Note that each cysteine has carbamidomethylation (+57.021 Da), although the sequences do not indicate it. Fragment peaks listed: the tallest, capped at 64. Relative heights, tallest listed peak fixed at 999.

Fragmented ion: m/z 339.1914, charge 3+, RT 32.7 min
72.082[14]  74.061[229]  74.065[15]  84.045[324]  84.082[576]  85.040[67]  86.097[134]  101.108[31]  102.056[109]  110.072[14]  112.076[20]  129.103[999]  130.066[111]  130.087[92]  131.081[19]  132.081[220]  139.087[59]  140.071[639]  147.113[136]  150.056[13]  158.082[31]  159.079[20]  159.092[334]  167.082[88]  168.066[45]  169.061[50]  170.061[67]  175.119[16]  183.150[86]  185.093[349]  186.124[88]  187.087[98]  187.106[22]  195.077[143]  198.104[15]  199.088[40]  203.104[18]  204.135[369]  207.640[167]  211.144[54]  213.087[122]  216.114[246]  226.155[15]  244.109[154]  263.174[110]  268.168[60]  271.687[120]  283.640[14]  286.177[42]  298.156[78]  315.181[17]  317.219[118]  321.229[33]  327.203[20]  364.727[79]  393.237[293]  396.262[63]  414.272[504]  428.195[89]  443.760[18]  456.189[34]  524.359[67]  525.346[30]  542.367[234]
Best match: ETGWKPLGK
Reliability: high, 99%
Also possible: none
Mods: none
Formula: C47H74N12O13
Intensity explained: 64%
Cleavages seen: 8 of 8
Taxon: Homo sapiens
Interpreted peaks:
147.113 → y1
74.061 → y1++
204.135 → y2
317.219 → y3
414.272 → y4
207.640 → y4++
542.367 → y5
271.687 → y5++
364.727 → y6++
393.237 → y7++
443.760 → y8++
129.103 → y1-H2O
130.087 → y1-NH3
186.124 → y2-H2O
187.106 → y2-NH3
396.262 → y4-H2O
525.346 → y5-NH3
263.174 → y5-NH3++
213.087 → b2-H2O
456.189 → b4-H2O
102.056 → a1
203.104 → a2
268.168 → internal PLG
84.045 → immonium E-H2O
84.082 → immonium K-NH3
86.097 → immonium L/I
101.108 → immonium K
159.092 → immonium W

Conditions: The origin of the sample is Homo sapiens. The digest was prepared with trypsin. Fragmentation type: HCD.